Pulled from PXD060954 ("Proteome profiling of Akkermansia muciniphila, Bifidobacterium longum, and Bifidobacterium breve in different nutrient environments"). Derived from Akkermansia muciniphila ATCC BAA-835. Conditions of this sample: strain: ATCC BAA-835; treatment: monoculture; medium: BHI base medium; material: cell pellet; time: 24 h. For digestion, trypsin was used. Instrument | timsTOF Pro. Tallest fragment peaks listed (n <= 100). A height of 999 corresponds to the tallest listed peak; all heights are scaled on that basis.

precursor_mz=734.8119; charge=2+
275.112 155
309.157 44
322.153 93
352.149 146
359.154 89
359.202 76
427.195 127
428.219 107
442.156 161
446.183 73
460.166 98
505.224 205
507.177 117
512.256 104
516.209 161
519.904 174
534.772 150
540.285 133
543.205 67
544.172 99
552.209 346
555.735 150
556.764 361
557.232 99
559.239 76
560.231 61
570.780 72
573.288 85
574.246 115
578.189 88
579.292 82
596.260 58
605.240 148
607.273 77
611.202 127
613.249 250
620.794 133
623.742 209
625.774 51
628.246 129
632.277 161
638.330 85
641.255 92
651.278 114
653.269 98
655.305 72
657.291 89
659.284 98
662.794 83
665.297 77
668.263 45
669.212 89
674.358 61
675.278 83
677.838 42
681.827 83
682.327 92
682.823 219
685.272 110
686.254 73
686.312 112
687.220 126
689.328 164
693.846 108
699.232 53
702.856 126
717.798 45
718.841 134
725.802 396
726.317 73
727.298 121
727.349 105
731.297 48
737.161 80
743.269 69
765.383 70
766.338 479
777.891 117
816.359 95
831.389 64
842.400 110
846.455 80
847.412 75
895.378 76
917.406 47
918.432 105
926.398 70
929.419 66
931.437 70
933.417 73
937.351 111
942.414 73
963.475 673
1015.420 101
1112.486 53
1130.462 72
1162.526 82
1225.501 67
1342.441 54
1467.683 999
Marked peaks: 322.15 y2 +M(ox)R, 552.21 y4 +DD, 665.30 y5 +I, 766.34 y6 +T, 895.38 y7 +E, 555.74 y9++ +NT, 1225.50 y10 +D, 613.25 y10++, 662.79 y11++ +V, 359.15 b4, 574.25 b6 +NT, 917.41 b9 +ETI, 685.27 b7-H2O, 686.25 b7-NH3, 1015.42 b10-NH3, 1130.46 b11-NH3, 725.80 precursor-H2O++, 446.18 internal NTET, 460.17 internal DNTE
Best candidate: GSVDNTETIDDM(ox)R
Reliability: 99%
Mods: oxidation on M12
Monoisotopic mass: 1467.6148 Da
Precursor error: -3.7 ppm
Explained intensity: 22%
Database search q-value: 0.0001
From protein: Elongation factor 4 (lepA, B2UQX7)
Protein positions: 429-441
Protein's organism: Akkermansia muciniphila
Observed mass: 1467.609 Da